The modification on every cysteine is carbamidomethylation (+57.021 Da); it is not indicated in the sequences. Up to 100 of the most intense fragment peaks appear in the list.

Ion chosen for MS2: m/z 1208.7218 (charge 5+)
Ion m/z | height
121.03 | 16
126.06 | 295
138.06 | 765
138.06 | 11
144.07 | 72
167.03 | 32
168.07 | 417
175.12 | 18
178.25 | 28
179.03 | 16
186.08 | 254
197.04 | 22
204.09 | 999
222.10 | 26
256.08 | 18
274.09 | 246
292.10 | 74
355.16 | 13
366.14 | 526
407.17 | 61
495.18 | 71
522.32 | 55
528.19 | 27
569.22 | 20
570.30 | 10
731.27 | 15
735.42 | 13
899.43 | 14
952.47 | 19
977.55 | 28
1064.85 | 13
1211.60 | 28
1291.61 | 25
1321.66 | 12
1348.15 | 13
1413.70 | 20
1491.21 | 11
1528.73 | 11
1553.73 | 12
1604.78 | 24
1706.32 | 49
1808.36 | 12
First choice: INGTQICPNDLVAFHDFSSDLENVPHLR plus an N-glycan near 2831 Da; its composition is open
Match confidence: 90%
Neutral mass: 6038.573 Da
Fragment matches:
175.12	y1
522.32	y4
735.42	y6
977.55	y8
1413.70	y12
1528.73	y13
1211.60	y21^2
1291.61	y22^2
1348.15	y23^2
1491.21	y26^2
138.06	oxonium HexNAc fragment
144.07	oxonium HexNAc fragment
168.07	oxonium HexNAc-2H2O
186.08	oxonium HexNAc-H2O
204.09	oxonium HexNAc
274.09	oxonium NeuAc-H2O
292.10	oxonium NeuAc
366.14	oxonium HexHexNAc
528.19	oxonium Hex2HexNAc
1604.78	Y0^2
1706.32	Y1^2

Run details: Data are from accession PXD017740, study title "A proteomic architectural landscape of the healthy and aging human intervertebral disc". The sample was obtained from Homo sapiens. Spatial proteomics of human lumbar intervertebral discs from a young and an aged cadaver, sampling 11 locations (outer and inner annulus fibrosus, nucleus pulposus and transition zone) across three disc levels to build a reference proteome and describe age-related changes. Conditions of this sample: material: intervertebral disc; extract: 4M guanidine hydrochloride extract, tryptic peptides; fraction: high pH reversed-phase fraction 2. Peptides were produced with trypsin as the protease. Which instrument and fragmentation? Orbitrap Fusion Lumos and HCD.